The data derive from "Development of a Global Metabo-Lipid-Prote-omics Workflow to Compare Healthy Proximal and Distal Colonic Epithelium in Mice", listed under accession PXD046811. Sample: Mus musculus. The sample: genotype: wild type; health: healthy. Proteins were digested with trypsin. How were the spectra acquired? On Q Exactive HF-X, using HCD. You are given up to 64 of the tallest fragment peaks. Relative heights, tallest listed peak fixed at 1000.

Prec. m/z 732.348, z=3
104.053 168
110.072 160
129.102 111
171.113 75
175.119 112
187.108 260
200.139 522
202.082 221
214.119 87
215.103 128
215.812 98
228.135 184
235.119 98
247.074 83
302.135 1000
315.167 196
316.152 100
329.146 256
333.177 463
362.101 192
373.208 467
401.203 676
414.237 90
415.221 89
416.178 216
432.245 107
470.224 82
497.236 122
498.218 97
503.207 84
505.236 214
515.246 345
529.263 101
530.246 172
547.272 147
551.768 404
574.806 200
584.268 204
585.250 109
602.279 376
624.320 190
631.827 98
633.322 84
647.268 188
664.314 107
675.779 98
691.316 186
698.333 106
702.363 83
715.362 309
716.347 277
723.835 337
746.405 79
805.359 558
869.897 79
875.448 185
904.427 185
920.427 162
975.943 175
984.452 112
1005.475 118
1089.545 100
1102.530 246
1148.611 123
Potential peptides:
- NIQTSGFKDQNEMMSSLHK [0.60]
Precursor neutral mass: 2194.022 Da
Fragment ions:
mz,ion
104.053,Imm-M
110.072,Imm-H
129.102,y1-H2O
200.139,a2
228.135,b2
551.768,b10-NH3²⁺
584.268,b6-NH3
702.363,y6
869.897,y15²⁺
920.427,y16²⁺
975.943,y17-NH3²⁺
984.452,y17²⁺
1102.530,b10-NH3
Probably co-isolated: MDDPTVNWSNER/2 at m/z 732.32, with y1 175.119, b2 247.074, b3 362.101, y4 505.236, y5 691.316, y6 805.359, y7 904.427, y8 1005.475